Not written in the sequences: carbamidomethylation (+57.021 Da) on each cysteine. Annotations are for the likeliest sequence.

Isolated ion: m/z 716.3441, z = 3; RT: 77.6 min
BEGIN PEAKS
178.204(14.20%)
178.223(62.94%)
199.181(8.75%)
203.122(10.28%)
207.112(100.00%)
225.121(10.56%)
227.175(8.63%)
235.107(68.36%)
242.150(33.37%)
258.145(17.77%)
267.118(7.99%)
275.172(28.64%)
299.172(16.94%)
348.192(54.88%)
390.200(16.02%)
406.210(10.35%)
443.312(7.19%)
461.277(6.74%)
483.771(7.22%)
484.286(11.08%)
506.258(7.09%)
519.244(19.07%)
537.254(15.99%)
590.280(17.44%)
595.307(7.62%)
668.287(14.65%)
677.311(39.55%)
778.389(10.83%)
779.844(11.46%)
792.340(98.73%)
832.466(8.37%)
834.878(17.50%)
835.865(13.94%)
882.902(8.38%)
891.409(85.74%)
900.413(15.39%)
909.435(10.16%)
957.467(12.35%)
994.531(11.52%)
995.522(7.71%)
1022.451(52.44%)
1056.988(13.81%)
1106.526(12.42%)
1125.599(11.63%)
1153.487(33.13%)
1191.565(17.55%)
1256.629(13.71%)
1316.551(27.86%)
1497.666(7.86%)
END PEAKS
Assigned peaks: 275.172 y2, 390.200 y3, 519.244 y4, 590.280 y5, 677.311 y6, 792.340 y7, 891.409 y8, 1022.451 y9, 1153.487 y10, 1316.551 y11, 779.844 y12^2+, 900.413 y14^2+, 235.107 b2, 348.192 b3, 461.277 b4, 994.531 b7, 1256.629 b9, 258.145 y2-17, 834.878 y13-18^2+, 207.112 a2, 199.181 IL-28 internal, 227.175 IL internal, 242.150 LQ internal, 406.210 K[GG]Y internal, 484.286 LQK[GG] internal, 537.254 K[GG]YM internal, 668.287 K[GG]YMM internal
Match: SFILQK[GG]YMMVDSAEDQK 99%
Chemical formula: C93H147N23O31S2 | Calculated monoisotopic mass: 2146.0075 Da | Cleavages seen: 14 of 16 | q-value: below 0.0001 | Protein: CUE domain-containing protein 2 (CUEDC2, Q9H467) | Location: 214-230 | Protein's organism: Homo sapiens | Observed mass: 2146.010 Da | Order taken from the database: S1-F2, Q16-K17

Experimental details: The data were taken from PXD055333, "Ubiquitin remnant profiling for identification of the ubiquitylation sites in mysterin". Sample: Homo sapiens. The study maps ubiquitylation sites in the ubiquitin ligase mysterin by ubiquitin remnant (K-ε-GG) profiling. HEK293T cells transiently expressed FLAG-tagged wild-type mysterin or its RING finger, RZ finger, ATPase, or combined mutants, or an empty mock control, each in duplicate. The digestion used trypsin. Tandem mass spectra were obtained on Orbitrap Fusion Lumos by means of HCD fragmentation.